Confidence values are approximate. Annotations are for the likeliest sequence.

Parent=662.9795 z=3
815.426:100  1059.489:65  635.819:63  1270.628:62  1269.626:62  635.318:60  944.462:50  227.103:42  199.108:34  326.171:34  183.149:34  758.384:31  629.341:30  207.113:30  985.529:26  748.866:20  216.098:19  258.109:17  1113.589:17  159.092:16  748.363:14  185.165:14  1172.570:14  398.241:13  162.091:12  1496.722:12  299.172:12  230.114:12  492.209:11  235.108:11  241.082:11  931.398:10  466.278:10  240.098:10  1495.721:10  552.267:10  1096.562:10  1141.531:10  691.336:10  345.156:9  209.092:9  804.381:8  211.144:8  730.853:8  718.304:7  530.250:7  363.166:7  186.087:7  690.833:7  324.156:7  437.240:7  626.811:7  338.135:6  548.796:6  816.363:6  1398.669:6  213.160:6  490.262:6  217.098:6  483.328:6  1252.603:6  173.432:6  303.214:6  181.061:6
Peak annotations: 303.214 is y2; 466.278 is y3; 629.341 is y4; 758.384 is y5; 944.462 is y6; 1059.489 is y7; 530.250 is y7++; 1172.570 is y8; 1269.626 is y9; 635.318 is y9++; 1398.669 is y10; 1495.721 is y11; 748.363 is y11++; 235.108 is b2; 363.166 is b3; 492.209 is b4; 718.304 is b6; 1252.603 is y9-NH3; 690.833 is y10-H2O++; 217.098 is b2-H2O; 345.156 is b3-H2O; 207.113 is a2; 183.149 is int PI-CO; 199.108 is int EP-CO; 209.092 is int EP-H2O; 211.144 is int PI; 216.098 is int SQ; 227.103 is int EP; 230.114 is int QE-CO; 240.098 is int QE-H2O; 258.109 is int QE; 324.156 is int PEP; 326.171 is int PID; 437.240 is int PEPI; 552.267 is int PEPID; 159.092 is imm W; 635.819 is y9++ isotope; 691.336 is y10-H2O++ isotope; 748.866 is y11++ isotope; 1270.628 is y9 isotope; 1496.722 is y11 isotope
Putative IDs:
#1 FSQEPEPIDWEYYRK	99%
Chemical formula: C93H127N21O28
Calculated monoisotopic mass: 1985.9159 Da
Backbone bonds with an ion: 12 of 14
From protein: ATP synthase subunit d, mitochondrial (BVRB_9g225490, A0A0J8B972)
Species: Beta vulgaris
Observed mass: 1985.917 Da
Order not shown by the fragments: F1-S2, R14-K15
Likely co-fragmented peptide: IVQGLPIDEVSR, 2+, precursor 663.38. Ions: 213.160 is b2; 398.241 is b4; 490.262 is y4; 815.426 is y7; 985.529 is y9; 1113.589 is y10

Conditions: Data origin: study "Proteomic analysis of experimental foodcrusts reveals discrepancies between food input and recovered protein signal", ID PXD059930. Proteolysis was carried out with trypsin. Instrument: Orbitrap Fusion; fragmentation: HCD.